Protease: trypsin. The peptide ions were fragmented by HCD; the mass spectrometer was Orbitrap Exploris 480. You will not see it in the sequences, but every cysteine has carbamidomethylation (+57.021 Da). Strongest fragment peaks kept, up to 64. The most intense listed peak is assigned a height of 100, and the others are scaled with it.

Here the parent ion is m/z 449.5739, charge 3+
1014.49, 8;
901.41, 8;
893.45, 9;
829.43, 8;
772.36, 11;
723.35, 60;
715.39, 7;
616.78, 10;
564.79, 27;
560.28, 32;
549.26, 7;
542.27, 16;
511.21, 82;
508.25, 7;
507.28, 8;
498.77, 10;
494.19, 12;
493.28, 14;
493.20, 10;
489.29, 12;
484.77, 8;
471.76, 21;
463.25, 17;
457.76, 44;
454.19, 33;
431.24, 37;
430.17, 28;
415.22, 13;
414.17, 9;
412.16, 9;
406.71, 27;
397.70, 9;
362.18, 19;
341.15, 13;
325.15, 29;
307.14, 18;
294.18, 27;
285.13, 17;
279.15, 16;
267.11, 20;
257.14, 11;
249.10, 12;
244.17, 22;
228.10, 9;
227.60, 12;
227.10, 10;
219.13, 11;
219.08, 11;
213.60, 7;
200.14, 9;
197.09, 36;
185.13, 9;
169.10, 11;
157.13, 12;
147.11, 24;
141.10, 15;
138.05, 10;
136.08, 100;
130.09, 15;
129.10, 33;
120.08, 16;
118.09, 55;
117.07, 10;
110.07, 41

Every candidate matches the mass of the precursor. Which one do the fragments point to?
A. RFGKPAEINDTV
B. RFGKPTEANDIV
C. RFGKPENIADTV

RFGKPENIADTV, labeled C.

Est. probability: 0.99
Fragment assignments: y1 +V 118.09, y2 +T 219.13, b4 489.29, b6 +PE 715.39, b7 +N 829.43, b7²⁺ 415.22, b8²⁺ +I 471.76, b9²⁺ +A 507.28, b10²⁺ +D 564.79, b7-NH3²⁺ 406.71, b8-NH3²⁺ 463.25, b9-NH3²⁺ 498.77, immonium F 120.08